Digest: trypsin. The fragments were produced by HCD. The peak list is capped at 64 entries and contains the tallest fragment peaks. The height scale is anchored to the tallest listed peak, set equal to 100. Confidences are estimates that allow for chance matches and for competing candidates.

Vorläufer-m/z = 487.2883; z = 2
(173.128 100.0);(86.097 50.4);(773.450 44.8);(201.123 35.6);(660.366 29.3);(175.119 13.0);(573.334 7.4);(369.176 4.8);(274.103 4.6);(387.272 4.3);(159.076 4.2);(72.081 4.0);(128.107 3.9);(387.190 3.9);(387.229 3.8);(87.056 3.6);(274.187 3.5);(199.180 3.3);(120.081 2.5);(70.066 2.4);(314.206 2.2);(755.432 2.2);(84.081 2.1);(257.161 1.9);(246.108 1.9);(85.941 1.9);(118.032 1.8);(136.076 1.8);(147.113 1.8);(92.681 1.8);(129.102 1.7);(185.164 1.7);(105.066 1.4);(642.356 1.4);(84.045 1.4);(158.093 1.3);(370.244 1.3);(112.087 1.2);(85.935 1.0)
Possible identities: {"SILSE[+57.0215]LVR": "very likely, 90%"}
Molecular formula: C42H76N12O14
Mass error: +1.7 ppm
Intensity explained: 86%
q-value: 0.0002
Precursor neutral mass: 972.562 Da
Matched peaks:
m/z 175.119: y1
m/z 274.187: y2
m/z 387.272: y3
m/z 573.334: y4
m/z 660.366: y5
m/z 773.450: y6
m/z 387.229: y6 2+
m/z 201.123: b2
m/z 314.206: b3
m/z 158.093: y1-NH3
m/z 257.161: y2-NH3
m/z 370.244: y3-NH3
m/z 642.356: y5-H2O
m/z 173.128: a2
m/z 246.108: int. SE[+57.0215]-CO
m/z 274.103: int. SE[+57.0215]
m/z 72.081: Imm-V
m/z 86.097: Imm-L/I
m/z 112.087: Imm-R-NH3